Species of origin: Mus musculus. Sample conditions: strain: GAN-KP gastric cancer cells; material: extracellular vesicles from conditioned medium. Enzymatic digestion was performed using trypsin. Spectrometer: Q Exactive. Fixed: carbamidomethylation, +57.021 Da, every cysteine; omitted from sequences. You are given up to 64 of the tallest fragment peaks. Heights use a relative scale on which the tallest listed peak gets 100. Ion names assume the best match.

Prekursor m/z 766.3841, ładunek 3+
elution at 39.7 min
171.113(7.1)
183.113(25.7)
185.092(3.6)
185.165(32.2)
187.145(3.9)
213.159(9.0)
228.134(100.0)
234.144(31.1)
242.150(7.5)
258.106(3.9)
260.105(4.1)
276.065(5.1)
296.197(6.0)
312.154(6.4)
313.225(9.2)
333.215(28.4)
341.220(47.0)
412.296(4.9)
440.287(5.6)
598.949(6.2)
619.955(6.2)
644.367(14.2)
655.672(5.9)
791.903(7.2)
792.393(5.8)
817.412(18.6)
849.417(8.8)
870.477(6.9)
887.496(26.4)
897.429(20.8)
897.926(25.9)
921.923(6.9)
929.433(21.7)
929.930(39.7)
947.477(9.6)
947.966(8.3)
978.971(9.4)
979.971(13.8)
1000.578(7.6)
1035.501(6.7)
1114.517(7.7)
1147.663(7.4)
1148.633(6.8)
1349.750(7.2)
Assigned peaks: 234.144 [y2]; 333.215 [y3]; 644.367 [y6]; 887.496 [y8]; 1000.578 [y9]; 1147.663 [y10]; 791.903 [y14^2]; 849.417 [y15^2]; 929.433 [y16^2]; 978.971 [y17^2]; 1035.501 [y18^2]; 228.134 [b3]; 341.220 [b4]; 440.287 [b5]; 870.477 [y8-NH3]; 817.412 [y15-CH4SO^2]; 897.429 [y16-CH4SO^2]; 313.225 [a4]; 412.296 [a5]; 171.113 [int. AV]; 185.165 [int. VL-CO]; 213.159 [int. VL]; 260.105 [int. VC]; 276.065 [int. CD]; 312.154 [int. PVD]; 897.926 [y16-CH4SO^2 M+1]; 929.930 [y16^2 M+1]
Proposed sequence: GAVLVCDM[Oxidation]SSNFLSRPVDVSK - firm
Modifications: oxidation on M8
Elemental formula: C97H161N27O33S2
Precursor mass error: +4.9 ppm
Matched intensity: 79%
Backbone bonds with an ion: 11 of 20
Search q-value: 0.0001
Protein match: Phosphoserine aminotransferase (Psat1, Q99K85)
Species: Mus musculus
Neutral mass: 2296.130 Da
Residues the ladder does not order: G1-V3, M8-N11, S14-R15, P16-D18, S20-K21